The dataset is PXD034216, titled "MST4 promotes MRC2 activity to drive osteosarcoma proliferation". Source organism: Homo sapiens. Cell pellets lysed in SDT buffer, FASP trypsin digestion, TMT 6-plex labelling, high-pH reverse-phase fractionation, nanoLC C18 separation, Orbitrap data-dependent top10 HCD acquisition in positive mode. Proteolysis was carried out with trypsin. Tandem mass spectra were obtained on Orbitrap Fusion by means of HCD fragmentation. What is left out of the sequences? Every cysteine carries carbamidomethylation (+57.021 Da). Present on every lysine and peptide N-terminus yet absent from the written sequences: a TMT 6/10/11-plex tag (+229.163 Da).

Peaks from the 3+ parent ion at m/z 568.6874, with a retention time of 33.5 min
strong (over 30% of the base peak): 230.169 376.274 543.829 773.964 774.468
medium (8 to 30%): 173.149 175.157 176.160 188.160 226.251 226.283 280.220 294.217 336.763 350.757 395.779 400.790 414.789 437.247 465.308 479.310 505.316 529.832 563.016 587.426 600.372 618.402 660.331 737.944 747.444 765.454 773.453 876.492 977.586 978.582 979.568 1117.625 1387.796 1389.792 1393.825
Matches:
1. KLQEEIEK: probable
2. KIQEELEK: outside chance
3. KIQEEIEK: outside chance
I/L variants: identical fragment masses.
Formula: C68[13C]12H137N14[15N]3O22
Theoretical neutral mass: 1703.0438 Da
Intensity explained: 46%
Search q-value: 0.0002
Annotated peaks under the best match: y1+ +K (376.274) | y2+ +E (505.316) | y3+ +I (618.402) | y4+ +E (747.444) | y5+ +E (876.492) | y7+ +LQ (1117.625) | b1+ +K (587.426) | b1++ (294.217) | b2++ +L (350.757) | b3++ +Q (414.789) | b4++ +E (479.310) | b5++ +E (543.829) | b6++ +I (600.372) | precursor-NH3+++ (563.016) | intact tag (230.169)